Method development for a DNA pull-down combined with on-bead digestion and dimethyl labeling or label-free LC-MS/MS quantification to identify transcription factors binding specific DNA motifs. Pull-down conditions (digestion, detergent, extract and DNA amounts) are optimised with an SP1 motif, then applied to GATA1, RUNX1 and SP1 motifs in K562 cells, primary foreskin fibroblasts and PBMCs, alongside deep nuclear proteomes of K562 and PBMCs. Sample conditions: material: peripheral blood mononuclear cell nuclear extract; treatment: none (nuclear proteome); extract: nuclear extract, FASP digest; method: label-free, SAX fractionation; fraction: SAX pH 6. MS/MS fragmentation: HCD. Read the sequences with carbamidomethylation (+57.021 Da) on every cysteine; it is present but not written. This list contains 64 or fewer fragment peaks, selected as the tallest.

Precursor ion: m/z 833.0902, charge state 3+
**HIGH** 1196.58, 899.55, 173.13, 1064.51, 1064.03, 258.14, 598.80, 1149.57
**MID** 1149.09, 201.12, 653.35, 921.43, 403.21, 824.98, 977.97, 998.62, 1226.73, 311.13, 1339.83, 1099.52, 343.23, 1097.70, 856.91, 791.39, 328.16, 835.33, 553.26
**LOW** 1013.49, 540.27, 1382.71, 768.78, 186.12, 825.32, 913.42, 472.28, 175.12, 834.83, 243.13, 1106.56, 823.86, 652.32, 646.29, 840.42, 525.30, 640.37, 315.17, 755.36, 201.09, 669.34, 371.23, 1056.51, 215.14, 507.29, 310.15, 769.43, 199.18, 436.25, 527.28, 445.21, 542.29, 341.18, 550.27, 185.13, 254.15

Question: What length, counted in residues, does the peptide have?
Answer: Length: 23 residues.

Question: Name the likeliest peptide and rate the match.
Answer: SLGITAIEMAEGKPPYADIHPMR (0.99)

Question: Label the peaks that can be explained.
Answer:
- 1196.58: y10
- 173.13: a2
- 1064.03: y19^2
- 258.14: b3
- 598.80: y10^2
- 201.12: b2
- 653.35: y5
- 921.43: y16^2
- 403.21: y3
- 977.97: y17^2
- 1099.52: y9
- 343.23: a4
- 856.91: y15^2
- 791.39: y14^2
- 1013.49: y18^2
- 540.27: y4
- 186.12: GK internal
- 472.28: b5
- 175.12: y1
- 243.13: IE internal
- 525.30: b6-18
- 315.17: EGK internal
- 201.09: AE internal
- 371.23: b4
- 215.14: IT internal
- 445.21: AIEM internal
- 550.27: y9^2
- 185.13: AI internal

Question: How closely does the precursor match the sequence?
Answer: -0.7 ppm, based on a calculated m/z of 833.0908.

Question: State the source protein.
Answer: Serine/threonine-protein kinase 4 (STK4, Q13043), residues 209 to 231.

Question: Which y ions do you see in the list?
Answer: y1, y3, y4, y5, y9, y10, y14, y15, y16, y17, y18 and y19.